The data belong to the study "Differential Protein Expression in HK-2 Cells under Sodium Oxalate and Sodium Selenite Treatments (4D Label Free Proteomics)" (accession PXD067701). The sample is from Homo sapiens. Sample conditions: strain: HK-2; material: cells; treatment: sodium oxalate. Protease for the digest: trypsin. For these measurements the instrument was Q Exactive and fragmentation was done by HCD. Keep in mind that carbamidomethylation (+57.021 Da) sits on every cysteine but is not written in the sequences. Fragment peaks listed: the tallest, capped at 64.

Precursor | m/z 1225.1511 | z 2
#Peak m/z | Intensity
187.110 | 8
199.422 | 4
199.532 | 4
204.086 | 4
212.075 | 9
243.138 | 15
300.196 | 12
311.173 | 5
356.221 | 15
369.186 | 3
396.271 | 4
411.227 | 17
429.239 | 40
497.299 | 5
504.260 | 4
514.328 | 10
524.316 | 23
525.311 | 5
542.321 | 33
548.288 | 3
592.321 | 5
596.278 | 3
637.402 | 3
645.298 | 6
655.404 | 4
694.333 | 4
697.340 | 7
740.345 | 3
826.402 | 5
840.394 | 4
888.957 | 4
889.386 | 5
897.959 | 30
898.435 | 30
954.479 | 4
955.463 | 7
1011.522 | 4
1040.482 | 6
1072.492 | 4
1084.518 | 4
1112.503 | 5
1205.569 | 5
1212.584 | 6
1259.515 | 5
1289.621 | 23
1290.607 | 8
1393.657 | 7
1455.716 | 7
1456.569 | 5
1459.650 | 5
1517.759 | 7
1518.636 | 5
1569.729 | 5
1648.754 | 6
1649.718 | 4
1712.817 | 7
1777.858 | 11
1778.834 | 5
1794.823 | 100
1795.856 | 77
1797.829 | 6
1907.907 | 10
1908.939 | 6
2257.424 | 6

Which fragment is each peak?
592.321  y5
826.402  y7 +AY
955.463  y8 +E
1084.518  y9 +E
1212.584  y10 +K
1794.823  y15
1907.907  y16 +I
954.479  y16 2+
187.110  b2 +SV
300.196  b3 +L
429.239  b4 +E
542.321  b5 +L
655.404  b6 +I
840.394  y14-H2O 2+
1777.858  y15-NH3
411.227  b4-H2O
524.316  b5-H2O
637.402  b6-H2O
514.328  a5
356.221  internal LEL

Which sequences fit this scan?
SVLELIPELNEKEEAYNSLMK
P(correct): 0.99

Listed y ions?
y5, y7, y8, y9, y10, y15 and y16.

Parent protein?
Leucine-rich PPR motif-containing protein, mitochondrial (LRPPRC, P42704), residues 1306 to 1326.

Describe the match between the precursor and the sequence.
By calculation the m/z is 1225.1302, which means an error of +17.1 ppm.